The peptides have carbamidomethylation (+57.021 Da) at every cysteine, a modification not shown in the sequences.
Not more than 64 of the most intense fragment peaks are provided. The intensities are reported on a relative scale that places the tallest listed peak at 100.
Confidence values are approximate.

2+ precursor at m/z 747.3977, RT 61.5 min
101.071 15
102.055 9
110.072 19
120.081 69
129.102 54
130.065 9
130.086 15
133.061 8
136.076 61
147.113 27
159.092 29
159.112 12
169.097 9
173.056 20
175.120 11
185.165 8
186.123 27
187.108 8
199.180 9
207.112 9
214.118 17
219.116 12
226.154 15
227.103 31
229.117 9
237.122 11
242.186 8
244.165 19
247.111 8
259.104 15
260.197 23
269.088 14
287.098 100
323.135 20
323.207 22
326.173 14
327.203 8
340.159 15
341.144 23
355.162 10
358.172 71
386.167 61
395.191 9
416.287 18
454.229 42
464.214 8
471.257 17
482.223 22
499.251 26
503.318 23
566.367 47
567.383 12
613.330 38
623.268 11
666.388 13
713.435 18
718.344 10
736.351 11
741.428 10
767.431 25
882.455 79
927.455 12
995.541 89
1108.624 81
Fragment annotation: 147.113 y1, 260.197 y2, 416.287 y4, 503.318 y5, 666.388 y6, 767.431 y7, 882.455 y8, 995.541 y9, 1108.624 y10, 173.056 b2, 287.098 b3, 386.167 b4, 499.251 b5, 129.102 y1-H2O, 130.086 y1-NH3, 242.186 y2-H2O, 269.088 b3-H2O, 482.223 b5-NH3, 259.104 a3, 358.172 a4, 471.257 a5, 186.123 int NV-CO, 214.118 int NV, 229.117 int IN(deam), 327.203 int NVL, 136.076 imm. Y
Possible sequences:
  GDNVLIN(deam)TYSGVLK: very high, 99%
Mods: deamidation on N7
Precursor mass error: +2.4 ppm
Protein match: Mitogen-activated protein kinase kinase kinase 5 (MAP3K5, Q99683)
Protein's organism: Homo sapiens

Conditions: The biological material was derived from Homo sapiens. Digestion of the proteins employed trypsin. The method of fragmentation was HCD.